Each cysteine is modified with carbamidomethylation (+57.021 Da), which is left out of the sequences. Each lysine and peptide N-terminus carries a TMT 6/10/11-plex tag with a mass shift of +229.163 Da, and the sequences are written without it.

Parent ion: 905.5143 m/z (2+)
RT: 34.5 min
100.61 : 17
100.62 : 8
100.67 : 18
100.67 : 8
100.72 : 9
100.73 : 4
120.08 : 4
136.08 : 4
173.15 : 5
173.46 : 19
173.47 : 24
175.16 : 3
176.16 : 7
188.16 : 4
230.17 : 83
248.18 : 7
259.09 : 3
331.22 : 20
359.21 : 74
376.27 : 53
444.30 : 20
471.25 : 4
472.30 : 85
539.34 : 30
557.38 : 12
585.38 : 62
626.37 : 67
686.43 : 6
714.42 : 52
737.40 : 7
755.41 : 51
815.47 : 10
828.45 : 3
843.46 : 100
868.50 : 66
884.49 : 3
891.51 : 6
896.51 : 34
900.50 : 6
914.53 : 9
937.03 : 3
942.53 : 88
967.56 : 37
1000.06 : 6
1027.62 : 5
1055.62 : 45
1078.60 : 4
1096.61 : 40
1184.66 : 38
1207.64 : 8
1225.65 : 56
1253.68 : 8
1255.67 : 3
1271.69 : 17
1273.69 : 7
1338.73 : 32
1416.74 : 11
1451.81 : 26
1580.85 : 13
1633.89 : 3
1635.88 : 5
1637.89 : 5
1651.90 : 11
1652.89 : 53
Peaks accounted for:
843.46  b5
942.53  b6
472.30  b2
230.17  cleaved tag
359.21  b1
626.37  y3
868.50  y5
585.38  b3
1225.65  y8
376.27  y1
714.42  b4
755.41  y4
1055.62  b7
1096.61  y7
1184.66  b8
967.56  y6
896.51  prec-H2O++
1338.73  y9
539.34  y2
1451.81  y10
331.22  a1
444.30  a2
1271.69  b9
557.38  a3
1416.74  b10-H2O
815.47  a5
914.53  a6
1253.68  b9-H2O
1207.64  y8-H2O
737.40  y4-H2O
686.43  a4
1027.62  a7
1078.60  y7-H2O
471.25  int. IEEV
136.08  Y immonium
259.09  int. EE
Sequence: ELIEEVIESYK
Assignment confidence: 0.99
Precursor mass error: -2.0 ppm
Bonds covered: 10 of 10
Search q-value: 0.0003
Source protein: NAD-dependent epimerase/dehydratase domain-containing protein (CTHT_0053440, G0SDY4)
Protein positions: 360-370
Protein's organism: Chaetomium thermophilum
Residues whose order the peaks leave open: none

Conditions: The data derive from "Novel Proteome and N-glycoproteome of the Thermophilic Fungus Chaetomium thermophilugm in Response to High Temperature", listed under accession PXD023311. The sample originates from Thermochaetoides thermophila. The sample: strain: CGMCC 3.17990; material: mycelium; medium: CCM medium; time: 3 days growth; temperature: 30, 50 and 55 °C mixed in one TMT set; fraction: 11. Digestion: trypsin. Acquired on Q Exactive Plus with HCD.